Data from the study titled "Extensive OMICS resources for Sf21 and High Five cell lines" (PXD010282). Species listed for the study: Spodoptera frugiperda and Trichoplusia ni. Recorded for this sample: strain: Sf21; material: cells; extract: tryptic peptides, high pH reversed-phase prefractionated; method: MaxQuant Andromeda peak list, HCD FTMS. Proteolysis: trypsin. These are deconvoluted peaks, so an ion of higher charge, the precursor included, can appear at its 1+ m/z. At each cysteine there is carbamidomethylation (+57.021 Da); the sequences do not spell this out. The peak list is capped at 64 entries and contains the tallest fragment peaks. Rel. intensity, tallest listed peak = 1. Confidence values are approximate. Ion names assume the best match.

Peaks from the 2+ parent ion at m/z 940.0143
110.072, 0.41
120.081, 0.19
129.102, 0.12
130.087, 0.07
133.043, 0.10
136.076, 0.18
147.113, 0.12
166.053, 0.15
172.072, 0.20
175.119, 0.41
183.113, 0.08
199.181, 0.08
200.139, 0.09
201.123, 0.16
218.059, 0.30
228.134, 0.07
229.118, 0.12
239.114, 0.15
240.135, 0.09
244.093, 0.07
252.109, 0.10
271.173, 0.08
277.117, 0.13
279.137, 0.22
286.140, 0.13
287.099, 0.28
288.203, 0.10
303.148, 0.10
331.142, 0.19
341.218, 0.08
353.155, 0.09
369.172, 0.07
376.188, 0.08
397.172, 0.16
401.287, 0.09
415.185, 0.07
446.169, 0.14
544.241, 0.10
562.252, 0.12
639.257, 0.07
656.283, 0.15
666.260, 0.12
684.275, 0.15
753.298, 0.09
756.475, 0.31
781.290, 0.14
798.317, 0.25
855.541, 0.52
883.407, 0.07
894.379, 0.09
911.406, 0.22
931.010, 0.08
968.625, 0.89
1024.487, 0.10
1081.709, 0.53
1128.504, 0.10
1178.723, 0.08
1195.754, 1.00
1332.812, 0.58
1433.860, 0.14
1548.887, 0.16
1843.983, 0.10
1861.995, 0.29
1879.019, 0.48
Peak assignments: y1 (175.119); y2 (288.203); y3 (401.287); y6 (756.475); y7 (855.541); y8 (968.625); y9 (1081.709); y10 (1195.754); y11 (1332.812); y12 (1433.860); y13 (1548.887); b2 (218.059); b3 (331.142); b4 (446.169); b6 (684.275); b7 (798.317); b8 (911.406); b9 (1024.487); y2-17 (271.173); y10-17 (1178.723); b7-17 (781.290); b8-17 (894.379); a1 (133.043); a3 (303.148); a6 (656.283); a8 (883.407); precursor-18^2 (931.010); precursor (1879.019); int(NI-28) (200.139); int(ID-28) (201.123); int(NI) (228.134); int(ID) (229.118); int(TH) (239.114); int(HN) (252.109); int(GID) (286.140); int(NII) (341.218); int(THN) (353.155); imm. H (110.072)
Call: CGIDTHNIIVNQLLLR
How sure: very high
Chemical formula: C81H139N25O24S; Calculated mass: 1878.0146 Da; Precursor error: -0.3 ppm; Matched intensity: 73%; Taxon: Spodoptera frugiperda; Observed mass: 1878.014 Da; Residues whose order the peaks leave open: C1-G2, N11-L13